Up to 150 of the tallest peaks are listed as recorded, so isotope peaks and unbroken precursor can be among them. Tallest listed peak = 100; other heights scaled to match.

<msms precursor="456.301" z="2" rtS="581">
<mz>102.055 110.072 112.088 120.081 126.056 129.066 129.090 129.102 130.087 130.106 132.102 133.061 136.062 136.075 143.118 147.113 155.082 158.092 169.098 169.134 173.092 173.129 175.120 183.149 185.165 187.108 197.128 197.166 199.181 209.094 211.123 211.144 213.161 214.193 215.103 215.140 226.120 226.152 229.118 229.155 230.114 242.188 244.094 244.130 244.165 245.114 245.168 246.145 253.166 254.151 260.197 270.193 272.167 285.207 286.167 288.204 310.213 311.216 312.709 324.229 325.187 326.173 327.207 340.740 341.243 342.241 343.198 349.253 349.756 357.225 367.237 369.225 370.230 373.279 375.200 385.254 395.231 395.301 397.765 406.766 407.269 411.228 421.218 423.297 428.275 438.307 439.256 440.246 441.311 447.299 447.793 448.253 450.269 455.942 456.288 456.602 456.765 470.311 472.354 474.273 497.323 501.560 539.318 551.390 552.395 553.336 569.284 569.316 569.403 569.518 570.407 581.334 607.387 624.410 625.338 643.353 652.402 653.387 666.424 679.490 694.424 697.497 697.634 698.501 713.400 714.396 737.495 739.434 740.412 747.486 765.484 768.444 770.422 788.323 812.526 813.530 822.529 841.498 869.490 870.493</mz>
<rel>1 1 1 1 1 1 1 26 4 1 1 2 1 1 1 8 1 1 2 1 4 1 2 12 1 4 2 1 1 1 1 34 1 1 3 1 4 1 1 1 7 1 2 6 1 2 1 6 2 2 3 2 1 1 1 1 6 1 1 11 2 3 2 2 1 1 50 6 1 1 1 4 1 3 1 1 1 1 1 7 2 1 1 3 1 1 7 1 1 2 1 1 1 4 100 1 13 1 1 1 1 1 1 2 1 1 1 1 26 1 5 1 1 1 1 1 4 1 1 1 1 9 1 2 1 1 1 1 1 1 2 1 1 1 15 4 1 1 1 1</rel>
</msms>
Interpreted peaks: y1 +K at 147.113, y2 +L at 260.197, y3 +L at 373.279, y4 +V at 472.354, y5 +P at 569.403, y5 2+ at 285.207, y6 +K at 697.497, y6 2+ at 349.253, y7 +D at 812.526, y7 2+ at 406.766, b2 +VD at 215.103, b3 +K at 343.198, b4 +P at 440.246, b5 +V at 539.318, b6 +L at 652.402, b7 +L at 765.484, y1-H2O at 129.102, y1-NH3 at 130.087, y2-H2O at 242.188, y6-NH3 2+ at 340.740, y7-H2O 2+ at 397.765, b3-H2O at 325.187, b3-NH3 at 326.173, a2 at 187.108, a6 at 624.410, a7 at 737.495, parent-H2O 2+ at 447.299, PV-CO internal at 169.134, VL-CO internal at 185.165, PV internal at 197.128, VL internal at 213.161, DK internal at 244.130, PVL internal at 310.213, PVLL internal at 423.297, KPVL internal at 438.307, y1-H2O isotope at 130.106, PVL internal isotope at 311.216, y6-NH3 2+ isotope at 341.243, y6 2+ isotope at 349.756, y7 2+ isotope at 407.269, y5 isotope at 570.407, y6 isotope at 698.501, y7 isotope at 813.530
Top candidate: VDKPVLLK (99%)
PTMs: none
Elemental formula: C43H78N10O11
Theoretical neutral mass: 910.5852 Da
Neutral mass: 910.587 Da
Order not shown by the fragments: none

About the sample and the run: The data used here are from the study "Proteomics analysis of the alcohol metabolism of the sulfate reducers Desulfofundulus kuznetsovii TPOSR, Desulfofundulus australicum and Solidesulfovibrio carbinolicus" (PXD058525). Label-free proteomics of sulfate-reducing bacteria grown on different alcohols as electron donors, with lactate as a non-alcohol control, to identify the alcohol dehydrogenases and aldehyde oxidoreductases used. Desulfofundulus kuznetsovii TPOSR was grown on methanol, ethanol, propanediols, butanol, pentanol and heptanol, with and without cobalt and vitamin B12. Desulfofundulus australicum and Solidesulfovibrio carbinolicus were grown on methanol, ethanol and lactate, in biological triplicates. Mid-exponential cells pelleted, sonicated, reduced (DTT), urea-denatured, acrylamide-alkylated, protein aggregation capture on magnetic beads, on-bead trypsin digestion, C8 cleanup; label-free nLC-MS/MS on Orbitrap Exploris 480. Recorded for this sample: organism: Desulfofundulus kuznetsovii; strain: TPOSR; material: cells; genotype: wild type; treatment: electron donor: butanol; dose: 5 mM; medium: sulfate basal medium with cobalt and vitamin B12; time: mid-exponential phase; setting: 55 °C. The digesting enzyme was trypsin. Spectra were recorded on Orbitrap Exploris 480 using HCD fragmentation.